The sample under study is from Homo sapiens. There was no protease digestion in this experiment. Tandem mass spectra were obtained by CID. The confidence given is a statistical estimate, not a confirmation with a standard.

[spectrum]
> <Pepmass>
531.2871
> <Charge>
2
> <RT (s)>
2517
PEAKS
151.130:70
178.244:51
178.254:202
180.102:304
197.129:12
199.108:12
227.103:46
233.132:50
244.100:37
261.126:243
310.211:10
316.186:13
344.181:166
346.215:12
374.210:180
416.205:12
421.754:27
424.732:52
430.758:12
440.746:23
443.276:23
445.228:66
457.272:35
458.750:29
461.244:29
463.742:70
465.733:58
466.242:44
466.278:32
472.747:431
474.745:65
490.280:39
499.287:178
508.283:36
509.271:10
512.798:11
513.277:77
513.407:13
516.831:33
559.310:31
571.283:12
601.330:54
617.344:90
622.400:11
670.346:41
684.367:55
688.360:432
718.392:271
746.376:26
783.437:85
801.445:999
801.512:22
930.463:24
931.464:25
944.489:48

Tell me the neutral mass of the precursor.
1060.560 Da [(m/z − 1.00728) × 2].

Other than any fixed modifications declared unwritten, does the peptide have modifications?
Yes, namely oxidation on M2.

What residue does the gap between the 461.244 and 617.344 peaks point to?
Taking the difference yields 156.100, in agreement with arginine (R), residue mass 156.101.

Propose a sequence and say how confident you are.
LM[+15.9949]ISRTPEV (prob. 0.99)

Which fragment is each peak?
197.129 -> b2-CH4SO, 199.108 -> internal TP, 227.103 -> internal PE, 233.132 -> a2, 261.126 -> b2, 310.211 -> b3-CH4SO, 344.181 -> y3, 346.215 -> a3, 374.210 -> b3, 445.228 -> y4, 461.244 -> b4, 463.742 -> b8-H2O++, 472.747 -> b8++, 474.745 -> y8++, 499.287 -> p-CH4SO++, 601.330 -> y5, 617.344 -> b5, 670.346 -> y6-H2O, 688.360 -> y6, 718.392 -> b6, 783.437 -> y7-H2O, 801.445 -> y7, 930.463 -> y8-H2O, 931.464 -> y8-H2O 13C, 944.489 -> b8